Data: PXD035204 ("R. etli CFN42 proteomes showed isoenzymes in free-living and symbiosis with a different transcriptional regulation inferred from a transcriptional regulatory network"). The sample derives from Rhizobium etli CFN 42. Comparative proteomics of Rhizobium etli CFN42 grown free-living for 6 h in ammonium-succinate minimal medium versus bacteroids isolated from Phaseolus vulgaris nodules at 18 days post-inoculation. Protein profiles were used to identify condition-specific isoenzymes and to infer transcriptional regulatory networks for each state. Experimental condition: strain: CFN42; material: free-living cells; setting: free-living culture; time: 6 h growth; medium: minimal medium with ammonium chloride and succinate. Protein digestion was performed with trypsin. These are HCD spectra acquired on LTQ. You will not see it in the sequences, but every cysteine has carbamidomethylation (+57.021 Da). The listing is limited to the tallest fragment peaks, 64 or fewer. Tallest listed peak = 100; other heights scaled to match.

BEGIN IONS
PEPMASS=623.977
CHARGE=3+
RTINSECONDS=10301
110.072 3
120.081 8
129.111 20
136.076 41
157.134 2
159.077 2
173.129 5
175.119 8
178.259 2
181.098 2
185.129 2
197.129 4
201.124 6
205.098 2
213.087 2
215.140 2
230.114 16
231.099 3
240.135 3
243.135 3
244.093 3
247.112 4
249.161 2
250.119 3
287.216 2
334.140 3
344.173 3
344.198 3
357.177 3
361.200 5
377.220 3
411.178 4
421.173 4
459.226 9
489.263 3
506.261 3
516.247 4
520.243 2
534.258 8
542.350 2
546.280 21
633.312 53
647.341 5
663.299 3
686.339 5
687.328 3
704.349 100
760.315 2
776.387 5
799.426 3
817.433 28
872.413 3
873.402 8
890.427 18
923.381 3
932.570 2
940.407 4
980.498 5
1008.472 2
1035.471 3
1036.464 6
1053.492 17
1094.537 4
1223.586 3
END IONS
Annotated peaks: [(175.12, "y1 +R"), (361.20, "y2 +W"), (489.26, "y3 +Q"), (546.28, "y4 +G"), (633.31, "y5 +S"), (704.35, "y6 +A"), (817.43, "y7 +L"), (980.50, "y8 +Y"), (1094.54, "y9 +N"), (1223.59, "y10 +E"), (201.12, "b2 +LS"), (534.26, "b5 +GFE"), (647.34, "b6 +I"), (776.39, "b7 +E"), (890.43, "b8 +N"), (1053.49, "b9 +Y"), (344.17, "y2-NH3"), (686.34, "y6-H2O"), (687.33, "y6-NH3"), (799.43, "y7-H2O"), (240.14, "b3-H2O"), (516.25, "b5-H2O"), (872.41, "b8-H2O"), (873.40, "b8-NH3"), (1036.46, "b9-NH3"), (173.13, "a2"), (506.26, "a5"), (157.13, "int(LA-CO)"), (159.08, "int(AS)"), (185.13, "int(LA)"), (205.10, "int(GF)"), (215.14, "int(EI-CO)"), (243.14, "int(EI)"), (244.09, "int(EN)"), (334.14, "int(GFE)"), (357.18, "int(IEN)"), (421.17, "int(SGFE)"), (520.24, "int(IENY)"), (120.08, "immonium F"), (136.08, "immonium Y")]
Interpretation: LSGFEIENYLASGQWR, probability 0.99
Elemental formula: C85H124N22O26; Backbone bonds with an ion: 12 of 15; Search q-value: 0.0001; Measured neutral mass: 1868.909 Da; Order not shown by the fragments: L1-S2, G3-E5